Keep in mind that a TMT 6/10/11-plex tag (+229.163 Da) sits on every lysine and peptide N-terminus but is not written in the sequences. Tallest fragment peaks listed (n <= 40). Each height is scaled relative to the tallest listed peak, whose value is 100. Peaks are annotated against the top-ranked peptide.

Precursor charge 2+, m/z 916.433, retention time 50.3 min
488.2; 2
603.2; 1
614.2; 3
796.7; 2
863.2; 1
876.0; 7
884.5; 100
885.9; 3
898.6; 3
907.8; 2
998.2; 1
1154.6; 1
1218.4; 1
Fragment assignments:
614.2,y6
Hits:
1) M(ox)NINGQWEGEVN(-nh3)GR: 0.25
Observed mass: 1830.851 Da

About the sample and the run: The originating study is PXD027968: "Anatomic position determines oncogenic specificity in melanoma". The sample material stems from Homo sapiens. Conditions of this sample: strain: WM3918; material: melanoma cells; genotype: CRKL overexpression; extract: anti-V5 immunoprecipitation; multiplexed groups: V5-tagged CRKL bait (6 replicates) and untagged CRKL control (5 replicates). Cleaved with trypsin. Fragment spectra were generated by CID and measured on Orbitrap Fusion Lumos. Fragment m/z values are accurate only to about 0.5.